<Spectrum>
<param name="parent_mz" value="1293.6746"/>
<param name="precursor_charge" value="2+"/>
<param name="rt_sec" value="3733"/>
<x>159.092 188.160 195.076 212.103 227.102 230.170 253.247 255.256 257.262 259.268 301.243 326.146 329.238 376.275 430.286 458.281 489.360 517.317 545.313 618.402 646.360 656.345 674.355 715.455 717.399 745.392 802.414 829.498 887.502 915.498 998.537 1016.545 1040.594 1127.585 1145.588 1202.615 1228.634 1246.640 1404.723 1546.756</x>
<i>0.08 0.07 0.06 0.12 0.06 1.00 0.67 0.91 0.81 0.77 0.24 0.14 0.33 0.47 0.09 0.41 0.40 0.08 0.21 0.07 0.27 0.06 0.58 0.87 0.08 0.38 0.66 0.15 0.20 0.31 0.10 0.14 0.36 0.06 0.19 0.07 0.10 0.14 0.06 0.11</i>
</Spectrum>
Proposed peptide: (tmt)-VESEAGLTETWNPNNPELK(tmt)
Confidence in the match: 0.99
Modifications: a TMT 6/10/11-plex tag on the N-terminus and a TMT 6/10/11-plex tag on K19 | Molecular formula: C108[13C]8H182N26[15N]2O38 | Theoretical neutral mass: 2585.3379 Da | Explained intensity: 71% | Cleavages seen: 16 of 18 | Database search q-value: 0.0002 | Precursor neutral mass: 2585.335 Da | Stretches of unproven order: W11-N12, P13-N14
Marked peaks:
imm. W: 159.092
internal NP: 212.103
internal PE: 227.102
whole tag: 230.170
a1: 301.243
internal NPN: 326.146
b1: 329.238
y1: 376.275
a2: 430.286
b2: 458.281
y2: 489.360
a3: 517.317
b3: 545.313
y3: 618.402
a4: 646.360
b4-H2O: 656.345
b4: 674.355
y4: 715.455
a5: 717.399
b5: 745.392
b6: 802.414
y5: 829.498
a7: 887.502
b7: 915.498
b8-H2O: 998.537
b8: 1016.545
y7: 1040.594
b9-H2O: 1127.585
b9: 1145.588
b10-H2O: 1228.634
b10: 1246.640
b12: 1546.756

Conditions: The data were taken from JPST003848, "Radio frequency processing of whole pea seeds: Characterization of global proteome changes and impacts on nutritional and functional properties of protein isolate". The sample under study is from Lathyrus oleraceus subsp. oleraceus. Recorded for this sample: material: seed protein isolate. Peptides were generated by digestion with trypsin. Analysis was carried out on Q Exactive.